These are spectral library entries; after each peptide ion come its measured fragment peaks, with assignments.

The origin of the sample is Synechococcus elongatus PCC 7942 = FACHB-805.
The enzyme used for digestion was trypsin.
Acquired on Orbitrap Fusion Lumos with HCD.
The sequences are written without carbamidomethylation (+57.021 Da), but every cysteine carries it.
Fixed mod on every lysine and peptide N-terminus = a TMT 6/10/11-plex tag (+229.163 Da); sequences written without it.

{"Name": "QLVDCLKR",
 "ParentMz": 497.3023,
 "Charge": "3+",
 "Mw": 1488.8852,
 "mz_array": [110.071,112.087,116.071,120.081,133.043,136.076,158.092,167.093,173.150,175.119,175.156,176.160,186.154,215.114,230.170,247.197,248.181,315.260,329.240,330.235,331.218,343.254,358.229,359.213,376.276,403.250,414.291,430.285,452.282,464.306,466.966,468.277,471.313,476.643,491.627,515.349,529.355,561.359,566.838,570.383,578.306,630.867,635.898,644.395,648.359,649.338,658.379,659.380,665.922,666.385,666.886,685.407,689.420,713.439,760.458,762.426,817.480,833.463,834.461,836.469,845.442,1175.633,1179.666,1181.652],
 "intensity_array": [21,7,3,4,5,3,8,4,3,27,3,3,3,6,46,5,3,5,2,3,16,7,9,100,3,24,8,3,4,20,4,58,13,14,3,5,3,7,4,5,3,5,5,3,2,7,4,4,3,5,33,16,7,3,4,6,3,3,25,19,3,6,3,3],
 "assignment": ["","immonium R-17","","","immonium C(cam)","","y1-17","","","y1","","","","","cleaved tag","","","","","a1","","","b1","","","y4^2","","","","","","","b2","","parent-17^3","y2-17","","","y7^2","b3","","","","","","","","","","","","b4","","","","","","","","","b5","","",""]}
Match probability: 0.99